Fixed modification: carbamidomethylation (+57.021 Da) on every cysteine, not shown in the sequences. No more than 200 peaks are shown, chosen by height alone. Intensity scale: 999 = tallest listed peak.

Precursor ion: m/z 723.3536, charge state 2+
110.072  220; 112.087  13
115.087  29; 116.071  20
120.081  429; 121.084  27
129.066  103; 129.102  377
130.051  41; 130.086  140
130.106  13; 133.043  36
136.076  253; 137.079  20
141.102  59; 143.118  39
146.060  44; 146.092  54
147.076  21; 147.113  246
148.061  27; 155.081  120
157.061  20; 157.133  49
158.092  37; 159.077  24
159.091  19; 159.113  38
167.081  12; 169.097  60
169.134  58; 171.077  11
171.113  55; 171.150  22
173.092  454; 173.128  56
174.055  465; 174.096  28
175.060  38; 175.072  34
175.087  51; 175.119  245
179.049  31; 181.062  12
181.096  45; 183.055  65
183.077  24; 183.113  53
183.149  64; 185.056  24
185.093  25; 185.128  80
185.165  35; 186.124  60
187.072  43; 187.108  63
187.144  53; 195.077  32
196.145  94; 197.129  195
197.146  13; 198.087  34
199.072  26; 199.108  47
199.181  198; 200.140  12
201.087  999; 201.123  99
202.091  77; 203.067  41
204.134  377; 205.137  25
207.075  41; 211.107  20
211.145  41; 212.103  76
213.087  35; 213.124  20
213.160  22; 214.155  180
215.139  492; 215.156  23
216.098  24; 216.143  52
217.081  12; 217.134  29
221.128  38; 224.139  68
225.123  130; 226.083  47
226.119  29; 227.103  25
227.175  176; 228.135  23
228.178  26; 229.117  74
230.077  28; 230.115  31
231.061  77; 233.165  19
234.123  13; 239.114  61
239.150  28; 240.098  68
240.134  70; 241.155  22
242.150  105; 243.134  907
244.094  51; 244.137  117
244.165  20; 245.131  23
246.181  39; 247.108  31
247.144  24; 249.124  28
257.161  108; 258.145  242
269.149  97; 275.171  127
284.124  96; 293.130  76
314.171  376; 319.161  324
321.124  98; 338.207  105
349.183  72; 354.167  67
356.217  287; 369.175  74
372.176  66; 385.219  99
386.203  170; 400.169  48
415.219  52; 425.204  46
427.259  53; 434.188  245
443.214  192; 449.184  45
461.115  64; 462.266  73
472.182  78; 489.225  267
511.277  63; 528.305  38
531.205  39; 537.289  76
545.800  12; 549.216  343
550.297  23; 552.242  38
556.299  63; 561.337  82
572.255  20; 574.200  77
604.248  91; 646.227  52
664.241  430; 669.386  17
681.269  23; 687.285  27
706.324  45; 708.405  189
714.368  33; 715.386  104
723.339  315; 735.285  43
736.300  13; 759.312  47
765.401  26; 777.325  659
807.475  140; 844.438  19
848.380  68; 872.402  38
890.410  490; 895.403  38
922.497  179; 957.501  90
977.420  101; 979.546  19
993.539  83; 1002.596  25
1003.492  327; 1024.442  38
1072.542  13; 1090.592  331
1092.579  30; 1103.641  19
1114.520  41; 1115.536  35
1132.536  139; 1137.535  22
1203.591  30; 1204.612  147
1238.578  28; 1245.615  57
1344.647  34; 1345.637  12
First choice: AELELLLDDDDGK, probability 0.99
Mods: none; Calculated mass: 1444.6933 Da; Bond coverage: 11 of 12
Fragment annotation:
b2: 201.087
y7: 777.325
y8: 890.410
a2: 173.092
y6: 664.241
y2: 204.134
y1-H2O: 129.102
b3: 314.171
y5: 549.216
y9: 1003.492
y3: 319.161
LEL internal: 356.217
y1: 147.113
y4: 434.188
b4: 443.214
y1-NH3: 130.086
y10: 1132.536
LEL-H2O internal: 338.207
b2 13C: 202.091
ELE-H2O internal: 354.167
ELE internal: 372.176
DDDD internal: 461.115
y2-NH3: 187.108
b5: 556.299
y2-H2O: 186.124
y11: 1245.615
a4: 415.219
y6-H2O: 646.227
y7-H2O: 759.312
b4-H2O: 425.204
y10-H2O: 1114.520
y5-H2O: 531.205
a5: 528.305
y8-H2O: 872.402
a2 13C: 174.096
y2 13C: 205.137
b2-H2O: 183.077
b6: 669.386
y1-H2O 13C: 130.106

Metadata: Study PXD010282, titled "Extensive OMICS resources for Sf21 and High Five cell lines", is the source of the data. Species in the dataset: Spodoptera frugiperda and Trichoplusia ni. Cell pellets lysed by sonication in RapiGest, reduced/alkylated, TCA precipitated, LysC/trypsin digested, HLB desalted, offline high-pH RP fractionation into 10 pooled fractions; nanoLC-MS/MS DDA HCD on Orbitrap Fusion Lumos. Recorded for this sample: strain: Sf21; material: cells; extract: tryptic peptides, high pH reversed-phase prefractionated; method: MaxQuant Andromeda peak list, HCD FTMS. Proteins were subjected to digestion with trypsin. The software merged each recognised isotope cluster into one peak at charge 1.